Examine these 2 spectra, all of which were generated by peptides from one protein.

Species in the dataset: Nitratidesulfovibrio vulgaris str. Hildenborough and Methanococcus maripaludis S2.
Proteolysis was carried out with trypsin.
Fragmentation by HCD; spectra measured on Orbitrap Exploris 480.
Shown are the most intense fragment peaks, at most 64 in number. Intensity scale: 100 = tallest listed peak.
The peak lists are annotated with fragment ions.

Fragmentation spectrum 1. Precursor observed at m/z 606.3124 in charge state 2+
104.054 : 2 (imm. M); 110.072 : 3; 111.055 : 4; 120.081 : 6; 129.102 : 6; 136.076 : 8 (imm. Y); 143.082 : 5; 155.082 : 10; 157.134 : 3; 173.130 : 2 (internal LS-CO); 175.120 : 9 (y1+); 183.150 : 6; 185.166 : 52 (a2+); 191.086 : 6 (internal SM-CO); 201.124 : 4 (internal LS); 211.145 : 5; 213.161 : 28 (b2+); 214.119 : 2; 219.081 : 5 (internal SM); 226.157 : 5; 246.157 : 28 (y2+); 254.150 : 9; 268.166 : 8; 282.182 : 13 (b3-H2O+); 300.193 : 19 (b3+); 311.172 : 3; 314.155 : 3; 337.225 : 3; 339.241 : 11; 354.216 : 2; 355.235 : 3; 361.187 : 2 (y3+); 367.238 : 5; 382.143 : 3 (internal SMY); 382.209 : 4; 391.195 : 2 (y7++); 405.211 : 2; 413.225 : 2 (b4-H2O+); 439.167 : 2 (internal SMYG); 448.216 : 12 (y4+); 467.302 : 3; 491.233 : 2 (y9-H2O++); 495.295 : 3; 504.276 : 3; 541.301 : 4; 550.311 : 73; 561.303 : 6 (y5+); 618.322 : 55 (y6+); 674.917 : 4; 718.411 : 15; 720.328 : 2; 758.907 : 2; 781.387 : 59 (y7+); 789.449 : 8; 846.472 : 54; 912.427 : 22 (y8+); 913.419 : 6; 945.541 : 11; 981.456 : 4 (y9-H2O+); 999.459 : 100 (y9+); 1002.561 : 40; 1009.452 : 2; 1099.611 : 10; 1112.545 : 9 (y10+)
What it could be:
#1 VLSMYGISDAR | 99%
Another precursor seems to contribute: LPGVGALTVTER [z=2] - 211.145 -> b2+ | 268.166 -> b3+ | 367.238 -> b4+ | 405.211 -> y3+ | 495.295 -> b6+ | 504.276 -> y4+ | 718.411 -> y6+ | 789.449 -> y7+ | 846.472 -> y8+ | 945.541 -> y9+ | 1002.561 -> y10+ | 1099.611 -> y11+

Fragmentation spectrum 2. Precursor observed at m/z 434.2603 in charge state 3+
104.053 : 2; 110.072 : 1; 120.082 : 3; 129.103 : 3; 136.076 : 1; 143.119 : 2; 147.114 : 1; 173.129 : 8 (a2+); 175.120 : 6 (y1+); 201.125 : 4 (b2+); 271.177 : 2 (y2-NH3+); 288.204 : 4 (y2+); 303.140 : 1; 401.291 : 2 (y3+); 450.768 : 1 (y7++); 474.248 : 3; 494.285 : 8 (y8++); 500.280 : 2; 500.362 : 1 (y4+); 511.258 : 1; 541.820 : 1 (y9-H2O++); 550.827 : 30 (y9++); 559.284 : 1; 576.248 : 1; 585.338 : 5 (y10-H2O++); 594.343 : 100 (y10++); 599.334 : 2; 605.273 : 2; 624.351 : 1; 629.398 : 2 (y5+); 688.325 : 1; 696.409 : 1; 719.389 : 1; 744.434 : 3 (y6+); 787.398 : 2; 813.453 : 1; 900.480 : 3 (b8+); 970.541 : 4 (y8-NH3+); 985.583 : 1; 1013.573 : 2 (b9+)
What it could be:
#1 ISLSRDEVILR | 99%

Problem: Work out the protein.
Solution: Aminotransferase, DegT/DnrJ/EryC1/StrS family (DVU_3010, Q726U6, Nitratidesulfovibrio vulgaris).

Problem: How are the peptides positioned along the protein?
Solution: VLSMYGISDAR (211-221), ISLSRDEVILR (310-320).

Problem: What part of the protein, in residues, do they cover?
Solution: Covered: 22 of 392 residues = 6%.